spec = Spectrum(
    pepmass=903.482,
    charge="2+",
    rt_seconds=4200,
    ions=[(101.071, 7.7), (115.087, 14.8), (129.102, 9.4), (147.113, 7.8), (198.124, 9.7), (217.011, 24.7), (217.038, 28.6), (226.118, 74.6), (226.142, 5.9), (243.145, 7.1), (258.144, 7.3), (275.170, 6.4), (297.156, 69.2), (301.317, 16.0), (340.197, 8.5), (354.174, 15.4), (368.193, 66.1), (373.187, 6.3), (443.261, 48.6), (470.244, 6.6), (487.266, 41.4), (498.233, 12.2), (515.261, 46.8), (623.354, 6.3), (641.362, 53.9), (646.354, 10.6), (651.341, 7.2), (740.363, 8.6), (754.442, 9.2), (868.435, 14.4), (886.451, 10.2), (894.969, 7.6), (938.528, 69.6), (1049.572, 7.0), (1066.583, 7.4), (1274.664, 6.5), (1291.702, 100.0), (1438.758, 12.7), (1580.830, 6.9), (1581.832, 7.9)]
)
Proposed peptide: PQAAFPQQPSLPTPAQK (very high)
Formula: C82H128N22O24; Theoretical neutral mass: 1804.9472 Da; Explained intensity: 86%; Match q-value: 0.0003; Protein: Synaptojanin-1 (Synj1, Q8CHC4); Residues: 1240-1256; Organism: Mus musculus; Order taken from the database: P1-Q2, P6-Q7, P9-S10, P12-T13, P14-A15
Annotation:
- 101.07: immonium Q
- 129.10: y1-H2O
- 147.11: y1
- 198.12: a2
- 226.12: b2
- 258.14: y2-NH3
- 275.17: y2
- 297.16: b3
- 340.20: a4
- 354.17: int PQQ
- 368.19: b4
- 373.19: int FPQ
- 443.26: y4
- 487.27: a5
- 498.23: b5-NH3
- 515.26: b5
- 623.35: y6-H2O
- 641.36: y6
- 646.35: y12++
- 651.34: int PQQPSL
- 754.44: y7
- 868.44: b8
- 894.97: parent-NH3++
- 938.53: y9
- 1049.57: y10-NH3
- 1066.58: y10
- 1274.66: y12-NH3
- 1291.70: y12
- 1438.76: y13
- 1580.83: y15
- 1581.83: y15 iso1

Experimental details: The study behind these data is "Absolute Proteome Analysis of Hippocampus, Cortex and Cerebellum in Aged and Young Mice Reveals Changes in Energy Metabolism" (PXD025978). Taxon: Mus musculus. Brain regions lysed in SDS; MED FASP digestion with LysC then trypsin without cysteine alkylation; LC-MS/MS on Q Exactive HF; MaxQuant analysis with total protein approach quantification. Conditions of this sample: strain: C57BL/10J; extract: SDS lysate, MED FASP LysC and trypsin digest. Protease used: trypsin. Recorded with HCD fragmentation (instrument: Q Exactive HF).